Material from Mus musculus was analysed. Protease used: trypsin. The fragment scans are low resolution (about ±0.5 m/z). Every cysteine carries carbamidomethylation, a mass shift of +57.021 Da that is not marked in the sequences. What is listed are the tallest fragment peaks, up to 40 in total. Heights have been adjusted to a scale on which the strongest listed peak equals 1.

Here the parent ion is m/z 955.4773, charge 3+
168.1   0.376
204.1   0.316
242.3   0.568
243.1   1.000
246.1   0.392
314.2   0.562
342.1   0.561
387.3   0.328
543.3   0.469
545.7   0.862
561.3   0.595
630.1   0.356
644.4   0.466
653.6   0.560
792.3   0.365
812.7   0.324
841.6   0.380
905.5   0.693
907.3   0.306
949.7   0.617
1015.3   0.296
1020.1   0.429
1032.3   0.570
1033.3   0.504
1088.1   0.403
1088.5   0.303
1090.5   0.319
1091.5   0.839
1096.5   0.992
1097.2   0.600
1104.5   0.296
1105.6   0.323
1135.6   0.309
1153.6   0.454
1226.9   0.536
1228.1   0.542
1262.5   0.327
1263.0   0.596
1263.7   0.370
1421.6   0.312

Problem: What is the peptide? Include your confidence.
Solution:
1) AGNVAFLKDSTVLQNTDGKNTEEWAR, 0.99

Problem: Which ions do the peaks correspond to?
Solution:
- 243.1: b3
- 246.1: y2
- 342.1: b4
- 543.3: b6-NH3 or y4-H2O
- 561.3: y4
- 905.5: y7
- 949.7: prec-H2O+++
- 1015.3: y8-H2O
- 1032.3: y18++
- 1088.1: b21++
- 1090.5: y9
- 1096.5: y19++
- 1104.5: b11
- 1226.9: y21++
- 1262.5: y22++

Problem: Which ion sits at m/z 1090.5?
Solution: The annotation at m/z 1090.5 is y9, which stands for the last 9 residues (GKNTEEWAR), charge 1+.

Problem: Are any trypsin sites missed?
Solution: Yes, 2; the enzyme did not cut after K8 and K19.